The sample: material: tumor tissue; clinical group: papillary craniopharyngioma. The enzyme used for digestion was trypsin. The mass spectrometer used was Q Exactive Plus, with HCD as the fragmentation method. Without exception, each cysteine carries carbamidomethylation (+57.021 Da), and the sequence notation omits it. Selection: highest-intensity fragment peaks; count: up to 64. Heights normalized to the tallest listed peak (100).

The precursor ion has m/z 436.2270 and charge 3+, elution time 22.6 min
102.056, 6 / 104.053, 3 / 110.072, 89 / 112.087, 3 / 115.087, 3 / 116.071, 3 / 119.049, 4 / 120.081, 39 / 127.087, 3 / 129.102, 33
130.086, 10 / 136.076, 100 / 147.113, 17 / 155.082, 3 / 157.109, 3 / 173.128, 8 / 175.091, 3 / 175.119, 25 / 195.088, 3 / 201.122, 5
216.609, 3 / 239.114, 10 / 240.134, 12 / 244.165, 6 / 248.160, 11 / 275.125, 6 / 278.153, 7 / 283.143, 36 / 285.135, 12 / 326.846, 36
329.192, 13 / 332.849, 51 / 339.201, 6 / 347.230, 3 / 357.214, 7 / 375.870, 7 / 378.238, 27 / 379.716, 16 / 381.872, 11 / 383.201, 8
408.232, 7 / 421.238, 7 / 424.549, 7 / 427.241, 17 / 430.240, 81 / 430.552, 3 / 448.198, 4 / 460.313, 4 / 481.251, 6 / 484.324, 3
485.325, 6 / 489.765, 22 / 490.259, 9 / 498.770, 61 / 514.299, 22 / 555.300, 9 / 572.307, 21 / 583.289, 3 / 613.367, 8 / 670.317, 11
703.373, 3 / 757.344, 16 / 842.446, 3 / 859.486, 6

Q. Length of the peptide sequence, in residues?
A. 11 amino acid residues.

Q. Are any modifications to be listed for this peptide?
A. Nope.

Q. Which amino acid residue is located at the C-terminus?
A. Arginine, R.

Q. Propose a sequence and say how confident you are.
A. YFHTSVSRPGR [99%]

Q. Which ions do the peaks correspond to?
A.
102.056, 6 [none] / 104.053, 3 [none] / 110.072, 89 [imm(H)] / 112.087, 3 [imm(R-NH3)] / 115.087, 3 [none] / 116.071, 3 [none] / 119.049, 4 [none] / 120.081, 39 [imm(F)] / 127.087, 3 [PG-CO internal] / 129.102, 33 [none]
130.086, 10 [none] / 136.076, 100 [imm(Y)] / 147.113, 17 [none] / 155.082, 3 [PG internal] / 157.109, 3 [y1-H2O] / 173.128, 8 [none] / 175.091, 3 [none] / 175.119, 25 [y1] / 195.088, 3 [none] / 201.122, 5 [none]
216.609, 3 [none] / 239.114, 10 [HT internal] / 240.134, 12 [none] / 244.165, 6 [none] / 248.160, 11 [none] / 275.125, 6 [b4^2] / 278.153, 7 [y5-NH3^2] / 283.143, 36 [a2] / 285.135, 12 [FH internal] / 326.846, 36 [none]
329.192, 13 [y3] / 332.849, 51 [y9^3] / 339.201, 6 [none] / 347.230, 3 [none] / 357.214, 7 [none] / 375.870, 7 [none] / 378.238, 27 [none] / 379.716, 16 [y7^2] / 381.872, 11 [y10^3] / 383.201, 8 [none]
408.232, 7 [none] / 421.238, 7 [y8-H2O^2] / 424.549, 7 [none] / 427.241, 17 [none] / 430.240, 81 [y8^2] / 430.552, 3 [p-NH3^3] / 448.198, 4 [b3] / 460.313, 4 [none] / 481.251, 6 [none] / 484.324, 3 [none]
485.325, 6 [none] / 489.765, 22 [y9-H2O^2] / 490.259, 9 [y9-NH3^2] / 498.770, 61 [y9^2] / 514.299, 22 [none] / 555.300, 9 [y5-NH3] / 572.307, 21 [y10^2] / 583.289, 3 [none] / 613.367, 8 [none] / 670.317, 11 [none]
703.373, 3 [none] / 757.344, 16 [none] / 842.446, 3 [y8-NH3] / 859.486, 6 [none]